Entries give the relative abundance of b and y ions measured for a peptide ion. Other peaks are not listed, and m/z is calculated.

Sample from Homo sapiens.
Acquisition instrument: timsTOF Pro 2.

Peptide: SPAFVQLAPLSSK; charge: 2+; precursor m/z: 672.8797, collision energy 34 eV
• [234.145,34] = y2
• [256.129,49] = b3
• [321.177,37] = y3
• [403.198,28] = b4
• [502.266,83] = b5
• [531.314,95] = y5
• [602.351,98] = y6
• [630.325,32] = b6
• [715.435,64] = y7
• [743.409,61] = b7
• [814.446,11] = b8
• [843.493,100] = y8
• [942.562,40] = y9
• [1024.583,16] = b10
• [1089.630,21] = y10
• [1160.667,29] = y11

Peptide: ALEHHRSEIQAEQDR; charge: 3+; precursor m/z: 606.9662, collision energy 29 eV
• [418.204,45] = y3
• [451.230,44] = b4
• [480.736,100] = b8++
• [537.278,74] = b9++
• [547.247,25] = y4
• [601.307,61] = b10++
• [616.305,57] = y10++
• [618.284,40] = y5
• [636.826,69] = b11++
• [684.834,65] = y11++
• [701.347,42] = b12++
• [744.390,37] = b6
• [746.343,26] = y6
• [753.364,50] = y12++
• [817.885,47] = y13++
• [859.427,37] = y7
• [874.427,66] = y14++
• [960.465,39] = b8

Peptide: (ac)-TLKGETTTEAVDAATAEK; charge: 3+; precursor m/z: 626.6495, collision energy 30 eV
• [276.155,29] = y2
• [347.193,41] = y3
• [387.206,13] = b7++
• [448.240,28] = y4
• [502.251,30] = b9++
• [502.748,27] = y10++
• [519.277,31] = y5
• [537.769,27] = b10++
• [553.272,50] = y11++
• [571.309,31] = b5
• [590.314,50] = y6
• [644.817,24] = b12++
• [654.320,20] = y13++
• [672.356,45] = b6
• [680.336,32] = b13++
• [705.341,100] = y7
• [766.378,38] = b15++
• [773.404,41] = b7
• [801.896,22] = b16++
• [804.410,80] = y8
• [874.452,29] = b8
• [875.447,64] = y9
• [1003.494,32] = b9
• [1004.490,38] = y10
• [1074.531,15] = b10
• [1105.537,10] = y11
• [1206.585,8] = y12

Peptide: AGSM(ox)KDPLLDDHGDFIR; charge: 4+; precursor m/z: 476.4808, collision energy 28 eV
• [288.203,15] = y2
• [372.693,28] = y6++
• [430.206,25] = y7++
• [435.271,26] = y3
• [487.720,55] = y8++
• [491.228,15] = b5
• [544.262,21] = y9++
• [550.298,47] = y4
• [600.804,32] = y10++
• [606.255,25] = b6
• [607.320,23] = y5
• [649.330,42] = y11++
• [703.308,22] = b7
• [706.844,24] = y12++
• [744.379,100] = y6
• [770.891,52] = y13++
• [816.392,13] = b8
• [859.406,23] = y7
• [974.433,19] = y8
• [1087.517,13] = y9

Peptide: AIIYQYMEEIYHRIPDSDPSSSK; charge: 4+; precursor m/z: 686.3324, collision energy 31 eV
• [505.262,69] = y5
• [707.321,57] = y7
• [744.857,81] = y13++
• [752.398,49] = b6
• [801.400,34] = y14++
• [865.921,77] = y15++
• [919.400,57] = y9
• [930.442,100] = y16++
• [995.962,50] = y17++
• [1077.494,54] = y18++

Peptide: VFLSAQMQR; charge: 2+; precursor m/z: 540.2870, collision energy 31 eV
• [247.144,27] = b2
• [303.178,18] = y2
• [360.228,15] = b3
• [434.218,15] = y3
• [447.260,4] = b4
• [562.277,24] = y4
• [633.314,50] = y5
• [646.356,9] = b6
• [720.346,91] = y6
• [833.430,100] = y7
• [980.498,15] = y8

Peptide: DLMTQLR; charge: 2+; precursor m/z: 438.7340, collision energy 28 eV
• [229.118,6] = b2
• [288.203,5] = y2
• [416.262,18] = y3
• [517.309,67] = y4
• [648.350,100] = y5
• [761.434,3] = y6

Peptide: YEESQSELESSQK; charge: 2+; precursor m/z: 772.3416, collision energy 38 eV
• [293.113,100] = b2
• [362.203,49] = y3
• [422.156,30] = b3
• [449.235,57] = y4
• [509.188,48] = b4
• [578.278,25] = y5
• [637.246,93] = b5
• [691.362,43] = y6
• [724.278,55] = b6
• [820.405,17] = y7
• [853.321,52] = b7
• [907.437,41] = y8
• [966.405,34] = b8
• [1035.495,33] = y9
• [1095.448,12] = b9
• [1122.527,57] = y10
• [1251.570,36] = y11
• [1380.613,6] = y12

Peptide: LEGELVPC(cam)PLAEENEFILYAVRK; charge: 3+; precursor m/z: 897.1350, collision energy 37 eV
• [243.134,28] = b2
• [300.155,21] = b3
• [375.237,22] = y6++
• [429.198,32] = b4
• [473.319,16] = y4
• [505.313,27] = y8++
• [542.282,34] = b5
• [626.856,17] = y10++
• [636.383,17] = y5
• [641.350,100] = b6
• [691.377,16] = y11++
• [738.403,15] = b7
• [749.467,25] = y6
• [755.899,25] = y12++
• [862.551,27] = y7
• [896.486,46] = y15++
• [898.434,5] = b8
• [976.501,31] = y16++
• [1009.619,14] = y8
• [1025.027,87] = y17++
• [1074.562,30] = y18++
• [1131.104,17] = y19++
• [1138.662,14] = y9
• [1179.608,16] = b11
• [1224.136,21] = y21++
• [1288.657,16] = y22++
• [1308.650,3] = b12
• [1510.790,6] = y12
• [1581.827,15] = y13

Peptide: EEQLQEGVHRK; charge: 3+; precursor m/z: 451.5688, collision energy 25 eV
• [220.640,59] = y3++
• [298.685,30] = y5++
• [303.214,5] = y2
• [427.236,78] = y7++
• [440.273,81] = y3
• [483.778,59] = y8++
• [500.235,19] = b4
• [539.341,51] = y4
• [596.363,74] = y5
• [612.328,28] = y10++
• [628.294,5] = b5
• [725.405,100] = y6
• [853.464,44] = y7
• [966.548,43] = y8

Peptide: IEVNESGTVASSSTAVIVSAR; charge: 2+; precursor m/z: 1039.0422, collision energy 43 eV
• [243.134,45] = b2
• [333.188,58] = y3
• [342.202,59] = b3
• [432.257,73] = y4
• [456.245,37] = b4
• [545.341,73] = y5
• [585.288,57] = b5
• [644.409,57] = y6
• [672.320,27] = b6
• [715.446,34] = y7
• [729.341,46] = b7
• [816.494,20] = y8
• [830.389,29] = b8
• [903.526,66] = y9
• [929.457,34] = b9
• [990.558,50] = y10
• [1000.495,43] = b10
• [1077.590,35] = y11
• [1087.527,47] = b11
• [1148.627,100] = y12
• [1174.559,55] = b12
• [1247.695,38] = y13
• [1348.743,34] = y14
• [1405.765,43] = y15
• [1492.797,34] = y16
• [1532.744,26] = b16
• [1621.839,24] = y17